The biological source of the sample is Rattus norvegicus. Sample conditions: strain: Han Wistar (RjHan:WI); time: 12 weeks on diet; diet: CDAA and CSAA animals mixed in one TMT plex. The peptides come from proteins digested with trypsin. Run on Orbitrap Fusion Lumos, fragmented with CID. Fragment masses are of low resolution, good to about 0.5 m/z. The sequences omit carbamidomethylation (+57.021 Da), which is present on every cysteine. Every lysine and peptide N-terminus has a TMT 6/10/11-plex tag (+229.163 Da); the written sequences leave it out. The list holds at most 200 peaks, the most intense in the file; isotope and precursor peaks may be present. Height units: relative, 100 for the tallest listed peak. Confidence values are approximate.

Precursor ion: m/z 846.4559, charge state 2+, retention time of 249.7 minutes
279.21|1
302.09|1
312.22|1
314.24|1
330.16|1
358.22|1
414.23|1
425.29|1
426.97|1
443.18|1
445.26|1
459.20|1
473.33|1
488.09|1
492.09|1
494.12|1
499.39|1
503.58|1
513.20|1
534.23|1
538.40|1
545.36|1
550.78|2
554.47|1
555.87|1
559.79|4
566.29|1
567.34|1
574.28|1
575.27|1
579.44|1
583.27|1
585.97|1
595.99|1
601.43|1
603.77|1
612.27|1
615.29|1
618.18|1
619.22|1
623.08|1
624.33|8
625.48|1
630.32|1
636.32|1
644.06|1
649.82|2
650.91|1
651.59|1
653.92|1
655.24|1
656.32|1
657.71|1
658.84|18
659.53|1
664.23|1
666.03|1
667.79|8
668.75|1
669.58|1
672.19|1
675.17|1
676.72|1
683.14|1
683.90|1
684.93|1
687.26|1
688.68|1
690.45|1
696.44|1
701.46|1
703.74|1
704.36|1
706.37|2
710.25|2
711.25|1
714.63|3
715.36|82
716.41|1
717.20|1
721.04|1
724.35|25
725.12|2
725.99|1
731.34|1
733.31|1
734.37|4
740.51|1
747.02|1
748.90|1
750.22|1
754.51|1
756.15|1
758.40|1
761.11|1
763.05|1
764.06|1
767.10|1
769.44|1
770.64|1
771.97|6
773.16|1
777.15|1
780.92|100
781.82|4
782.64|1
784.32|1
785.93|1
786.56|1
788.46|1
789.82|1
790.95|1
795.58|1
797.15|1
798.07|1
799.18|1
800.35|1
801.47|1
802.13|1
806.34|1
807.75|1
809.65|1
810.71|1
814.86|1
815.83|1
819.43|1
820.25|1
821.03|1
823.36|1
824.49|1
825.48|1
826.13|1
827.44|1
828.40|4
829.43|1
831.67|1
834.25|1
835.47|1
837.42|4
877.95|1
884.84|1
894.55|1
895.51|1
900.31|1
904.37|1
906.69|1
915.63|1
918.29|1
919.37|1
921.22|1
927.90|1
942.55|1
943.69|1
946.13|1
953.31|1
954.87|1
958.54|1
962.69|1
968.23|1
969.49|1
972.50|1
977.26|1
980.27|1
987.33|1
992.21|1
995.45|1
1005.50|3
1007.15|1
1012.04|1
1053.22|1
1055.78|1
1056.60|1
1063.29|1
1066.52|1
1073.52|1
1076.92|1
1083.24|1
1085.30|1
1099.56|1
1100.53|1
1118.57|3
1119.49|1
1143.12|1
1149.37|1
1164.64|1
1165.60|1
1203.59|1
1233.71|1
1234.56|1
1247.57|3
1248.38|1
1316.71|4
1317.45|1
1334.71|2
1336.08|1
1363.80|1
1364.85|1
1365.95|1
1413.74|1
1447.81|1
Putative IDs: {"QTCDLGTLESLLL": "90%"}
Mods: only the fixed ones
Precursor mass error: -2.5 ppm
Share of listed intensity explained: 13%
Cleavages seen: 4 of 12
Neutral mass: 1690.897 Da
Termini: one end was not made by the enzyme
Peak assignments: [(624.33, "b9++"), (658.84, "y12-H2O++"), (706.37, "a4+"), (734.37, "b4+"), (837.42, "parent-H2O++"), (1005.50, "b7+"), (1118.57, "b8+"), (1119.49, "b8+ iso1"), (1247.57, "b9+"), (1248.38, "b9+ iso1")]